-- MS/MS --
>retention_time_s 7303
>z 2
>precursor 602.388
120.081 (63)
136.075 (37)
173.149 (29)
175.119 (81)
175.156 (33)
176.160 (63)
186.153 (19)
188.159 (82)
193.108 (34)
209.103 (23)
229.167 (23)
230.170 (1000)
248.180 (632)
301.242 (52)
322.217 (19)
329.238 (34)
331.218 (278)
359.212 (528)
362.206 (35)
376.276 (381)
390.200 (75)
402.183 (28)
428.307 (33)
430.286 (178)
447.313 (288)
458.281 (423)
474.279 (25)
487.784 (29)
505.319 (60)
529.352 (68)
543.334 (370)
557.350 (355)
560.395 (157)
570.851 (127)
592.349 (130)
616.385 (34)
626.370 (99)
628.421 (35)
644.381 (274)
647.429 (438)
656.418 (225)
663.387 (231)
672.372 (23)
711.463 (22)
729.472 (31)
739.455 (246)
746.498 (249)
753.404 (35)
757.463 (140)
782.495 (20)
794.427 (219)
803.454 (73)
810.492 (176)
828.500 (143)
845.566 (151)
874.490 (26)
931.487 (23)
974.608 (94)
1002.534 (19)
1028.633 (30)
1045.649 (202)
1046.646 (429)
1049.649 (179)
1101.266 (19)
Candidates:
* (tmt)-EVVSLAK(tmt) - very high
Molecular formula: C49[13C]8H100N10[15N]2O15
Calculated monoisotopic mass: 1202.7640 Da
Intensity explained: 58%
Bonds covered: 6 of 6
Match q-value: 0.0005
Organism: Homo sapiens
Fragment matches: 230.170 = intact tag, 331.218 = a1, 359.212 = b1, 376.276 = y1, 430.286 = a2, 447.313 = y2, 458.281 = b2, 529.352 = a3, 557.350 = b3, 560.395 = y3, 616.385 = a4, 626.370 = b4-H2O, 644.381 = b4, 647.429 = y4, 729.472 = y5-NH3, 739.455 = b5-H2O, 746.498 = y5, 757.463 = b5, 810.492 = b6-H2O, 828.500 = b6, 845.566 = y6
Probably co-isolated: (tmt)-VVDLM(ox)AHMASK(tmt)E, 3+, precursor 602.33. Ions: 428.307 = b2, 505.319 = y2, 543.334 = b3, 592.349 = y3, 656.418 = b4, 663.387 = y4, 794.427 = y5, 803.454 = b5, 874.490 = b6, 931.487 = y6

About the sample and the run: Biological source: Homo sapiens. Proteogenomic study of lung adenocarcinoma in never-smokers lacking EGFR and ALK alterations, integrating genome, transcriptome and TMT-based proteome and phosphoproteome of tumors and adjacent normal tissue. Tumors were classified into proliferation, immune, angiogenesis and metabolism subgroups with distinct outcomes. Each run is one high-pH fraction of a TMT 10-plex set mixing several patients' samples. Recorded for this sample: material: lung tissue; clinical group: never-smoker lung adenocarcinoma without EGFR or ALK alteration; extract: tryptic peptides, high-pH reversed-phase fraction, global proteome; fraction: 4. Digestion: trypsin. Instrument: Q Exactive, HCD.